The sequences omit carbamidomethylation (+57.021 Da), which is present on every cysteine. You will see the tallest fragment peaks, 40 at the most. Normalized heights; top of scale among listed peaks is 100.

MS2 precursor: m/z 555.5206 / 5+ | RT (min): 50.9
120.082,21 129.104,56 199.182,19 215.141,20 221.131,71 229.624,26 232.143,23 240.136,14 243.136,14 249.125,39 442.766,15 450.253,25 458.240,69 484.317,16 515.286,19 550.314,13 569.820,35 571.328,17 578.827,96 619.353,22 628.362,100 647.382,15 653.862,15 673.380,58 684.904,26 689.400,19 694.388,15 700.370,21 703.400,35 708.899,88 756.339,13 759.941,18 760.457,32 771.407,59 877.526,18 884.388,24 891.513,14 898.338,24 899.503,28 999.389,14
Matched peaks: y2 +GR 232.14, y4 +PE 458.24, y4(2+) 229.62, y5 +L 571.33, y6 +E 700.37, y7 +A 771.41, y8 +K 899.50, y8(2+) 450.25, y10(2+) +TV 550.31, y11(2+) +G 578.83, y12(2+) +V 628.36, y13(2+) +I 684.90, b2 +IE 243.14, b4 +KI 484.32, b5 +Y 647.38, b7 +IM 891.51, b11(2+) 653.86, b12(2+) +V 703.40, b13(2+) +I 759.94, y11-H2O(2+) 569.82, y12-H2O(2+) 619.35, b12-H2O(2+) 694.39, a2 215.14
Best match: IEKIYIMKADTVIVGTVKAELPEGR, 99%
Theoretical neutral mass: 2772.5459 Da | Bond coverage: 15 of 24 | From protein: Tumor necrosis factor receptor superfamily member 8 (TNFRSF8, P28908) | Location: 514-538 | Order taken from the database: I1-E2, K3-I4, I6-M7, K8-T11, T16-V17, P22-E23, G24-R25

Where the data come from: Origin (species): Homo sapiens. The proteins were cleaved with trypsin. The peptide ions were fragmented by HCD.